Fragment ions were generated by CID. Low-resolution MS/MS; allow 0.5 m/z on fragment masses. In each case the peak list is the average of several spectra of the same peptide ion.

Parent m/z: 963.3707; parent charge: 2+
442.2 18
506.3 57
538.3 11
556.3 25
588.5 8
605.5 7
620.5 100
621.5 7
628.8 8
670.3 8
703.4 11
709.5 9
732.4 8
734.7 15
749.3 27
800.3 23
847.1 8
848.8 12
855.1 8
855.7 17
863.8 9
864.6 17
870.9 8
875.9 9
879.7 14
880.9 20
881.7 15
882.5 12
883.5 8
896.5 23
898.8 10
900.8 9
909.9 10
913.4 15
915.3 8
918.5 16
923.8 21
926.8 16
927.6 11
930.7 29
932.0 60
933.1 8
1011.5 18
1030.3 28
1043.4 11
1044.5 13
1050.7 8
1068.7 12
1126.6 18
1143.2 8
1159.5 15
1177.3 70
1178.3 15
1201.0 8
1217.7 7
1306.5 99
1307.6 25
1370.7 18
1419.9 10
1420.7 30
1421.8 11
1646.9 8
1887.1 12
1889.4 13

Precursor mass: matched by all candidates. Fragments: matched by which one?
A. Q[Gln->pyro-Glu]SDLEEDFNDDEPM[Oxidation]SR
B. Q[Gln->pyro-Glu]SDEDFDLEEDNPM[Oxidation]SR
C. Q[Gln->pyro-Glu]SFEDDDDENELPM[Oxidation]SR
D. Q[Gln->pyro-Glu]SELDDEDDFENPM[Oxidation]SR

Result: D, Q[Gln->pyro-Glu]SELDDEDDFENPM[Oxidation]SR.

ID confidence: firm, 99%
Annotated peaks: 506.3 (y4), 538.3 (b5-H2O), 556.3 (b5), 620.5 (y5), 621.5 (y5+i), 732.4 (y6-NH3), 749.3 (y6), 800.3 (b7), 864.6 (y14^2), 896.5 (y7), 915.3 (b8), 1011.5 (y8), 1030.3 (b9), 1126.6 (y9), 1159.5 (b10-H2O), 1177.3 (b10), 1178.3 (b10+i), 1306.5 (b11), 1307.6 (b11+i), 1370.7 (y11), 1420.7 (b12), 1421.8 (b12+i)